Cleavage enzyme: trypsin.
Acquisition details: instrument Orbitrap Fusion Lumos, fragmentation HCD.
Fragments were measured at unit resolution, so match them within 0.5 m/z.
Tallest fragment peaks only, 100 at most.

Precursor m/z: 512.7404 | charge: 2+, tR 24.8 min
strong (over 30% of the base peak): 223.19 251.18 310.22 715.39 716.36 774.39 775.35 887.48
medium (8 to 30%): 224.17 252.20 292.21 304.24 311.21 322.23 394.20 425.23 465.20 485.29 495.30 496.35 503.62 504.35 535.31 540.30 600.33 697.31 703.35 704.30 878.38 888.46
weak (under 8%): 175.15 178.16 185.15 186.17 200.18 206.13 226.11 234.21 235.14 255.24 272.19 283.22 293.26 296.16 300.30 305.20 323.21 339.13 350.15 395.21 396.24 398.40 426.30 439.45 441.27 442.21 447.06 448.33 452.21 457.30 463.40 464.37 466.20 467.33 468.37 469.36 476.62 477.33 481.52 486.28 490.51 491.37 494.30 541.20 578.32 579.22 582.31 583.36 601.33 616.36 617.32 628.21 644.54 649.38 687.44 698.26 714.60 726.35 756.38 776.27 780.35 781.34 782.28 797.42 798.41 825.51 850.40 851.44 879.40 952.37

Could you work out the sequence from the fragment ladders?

Neutral mass 1023.466 Da (precursor m/z 512.7404, 2+).

y series, C-terminal end first, starting from the mass of water plus a proton (19.018):
y2 310.22: +291.20 = a gap that fits K/Q + Y (order open)
y3 425.23: +115.01 = D
y4 540.30: +115.07 = D
y5 703.35: +163.05 = Y
y6 774.39: +71.04 = A
y7 887.48: +113.09 = L/I
Between the last y ion and the whole peptide (MH+): 136.99 = H

b ions read from the N-terminal end; the starting point is a proton (1.007):
b2 251.18: +250.17 = a gap that fits C + F, or C + M(+15.99), or H + L/I, or S + Y (order open)
b3 322.23: +71.05 = A
b4 485.29: +163.06 = Y
b5 600.33: +115.04 = D
b6 715.39: +115.06 = D
b7 878.38: +162.99 = Y
Step from the final b ion to the whole peptide (MH+ - H2O): 128.08 = K/Q

The peptide in the match is HLAYDDYK, at 1023.466 Da by calculation. These steps cannot tell L from I or K from Q.

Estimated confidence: 99%
Ions assigned: 310.22 [y2], 425.23 [y3], 540.30 [y4], 703.35 [y5], 774.39 [y6], 887.48 [y7], 251.18 [b2], 322.23 [b3], 485.29 [b4], 600.33 [b5], 715.39 [b6], 878.38 [b7], 292.21 [y2-H2O], 756.38 [y6-H2O], 304.24 [b3-H2O], 582.31 [b5-H2O], 697.31 [b6-H2O], 223.19 [a2], 503.62 [precursor-H2O++], 426.30 [y3 isotope], 541.20 [y4 isotope], 601.33 [b5 isotope], 716.36 [b6 isotope], 775.35 [y6 isotope], 879.40 [b7 isotope], 888.46 [y7 isotope]